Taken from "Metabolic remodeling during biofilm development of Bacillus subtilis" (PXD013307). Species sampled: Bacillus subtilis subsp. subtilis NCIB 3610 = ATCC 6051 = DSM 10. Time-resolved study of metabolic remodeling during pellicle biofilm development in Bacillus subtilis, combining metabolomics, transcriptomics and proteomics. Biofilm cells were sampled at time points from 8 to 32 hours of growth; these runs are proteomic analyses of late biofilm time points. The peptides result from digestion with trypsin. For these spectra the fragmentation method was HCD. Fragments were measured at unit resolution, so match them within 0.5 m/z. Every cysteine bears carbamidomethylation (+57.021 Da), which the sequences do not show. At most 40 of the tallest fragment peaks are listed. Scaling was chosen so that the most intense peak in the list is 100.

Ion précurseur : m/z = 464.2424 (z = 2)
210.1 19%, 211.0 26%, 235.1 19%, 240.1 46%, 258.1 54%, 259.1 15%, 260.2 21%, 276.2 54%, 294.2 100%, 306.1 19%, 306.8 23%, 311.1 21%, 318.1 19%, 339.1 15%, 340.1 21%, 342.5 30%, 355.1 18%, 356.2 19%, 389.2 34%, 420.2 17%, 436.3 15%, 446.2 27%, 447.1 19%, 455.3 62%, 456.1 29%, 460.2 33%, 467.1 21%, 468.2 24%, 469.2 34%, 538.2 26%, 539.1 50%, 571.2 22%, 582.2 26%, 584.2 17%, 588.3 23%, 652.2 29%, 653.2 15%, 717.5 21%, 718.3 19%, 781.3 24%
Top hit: [Gln->pyro-Glu]-QVEQALEK
How sure: confident, 99%
Other contenders: -
Chemical formula: C40H66N10O15; Intensity explained: 42%; Backbone bonds with an ion: 6 of 7; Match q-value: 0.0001; Observed mass: 926.470 Da; Stretches of unproven order: Q1-V2
Marked peaks: 276.2 y2, 389.2 y3, 460.2 y4, 588.3 y5, 717.5 y6, 211.0 b2, 340.1 b3, 468.2 b4, 539.1 b5, 652.2 b6, 781.3 b7, 258.1 y2-H2O, 455.3 p-H2O++, 653.2 b6 isotope